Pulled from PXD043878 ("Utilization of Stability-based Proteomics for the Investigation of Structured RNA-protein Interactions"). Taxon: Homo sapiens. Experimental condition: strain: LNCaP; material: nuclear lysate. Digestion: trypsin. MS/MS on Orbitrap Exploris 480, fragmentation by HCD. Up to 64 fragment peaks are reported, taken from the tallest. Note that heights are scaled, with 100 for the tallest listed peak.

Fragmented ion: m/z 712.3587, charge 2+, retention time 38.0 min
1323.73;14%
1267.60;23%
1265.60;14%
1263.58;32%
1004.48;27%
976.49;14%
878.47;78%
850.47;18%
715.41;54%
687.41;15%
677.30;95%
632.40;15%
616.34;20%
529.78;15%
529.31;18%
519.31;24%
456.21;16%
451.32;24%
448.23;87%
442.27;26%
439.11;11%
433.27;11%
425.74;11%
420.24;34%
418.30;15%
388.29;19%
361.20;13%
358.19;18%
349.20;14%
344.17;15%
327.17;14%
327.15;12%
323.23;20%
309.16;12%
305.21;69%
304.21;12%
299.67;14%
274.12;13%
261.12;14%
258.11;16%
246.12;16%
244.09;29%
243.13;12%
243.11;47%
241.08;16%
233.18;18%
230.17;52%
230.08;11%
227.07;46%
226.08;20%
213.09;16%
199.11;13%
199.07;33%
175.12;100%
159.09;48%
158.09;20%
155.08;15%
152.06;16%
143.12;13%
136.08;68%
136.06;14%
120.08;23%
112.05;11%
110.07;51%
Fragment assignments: 175.12 [y1 +R] | 361.20 [y2 +W] | 448.23 [y3 +S] | 677.30 [y5 +ND] | 1004.48 [y8 +VID] | 420.24 [b1 +(+304.21)-D] | 519.31 [b2 +V] | 632.40 [b3 +I] | 976.49 [b6 +DND] | 158.09 [y1-NH3] | 344.17 [y2-NH3] | 159.09 [immonium W] | 305.21 [intact tag]
Top hit: (+304.21)-DVIDNDSWR
Probability: 0.99
Lower-ranked matches: none close
Formula: C55[13C]7H95N15[15N]2O21; Theoretical neutral mass: 1422.7064 Da; Mass error: -2.5 ppm; Explained intensity: 33%; Backbone bonds with an ion: 7 of 8; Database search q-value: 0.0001; Protein: Bifunctional phosphoribosylaminoimidazole carboxylase/phosphoribosylaminoimidazole succinocarboxamide synthetase (PAICS, P22234); Organism: Homo sapiens; Measured neutral mass: 1422.703 Da; Termini: one end was not made by the enzyme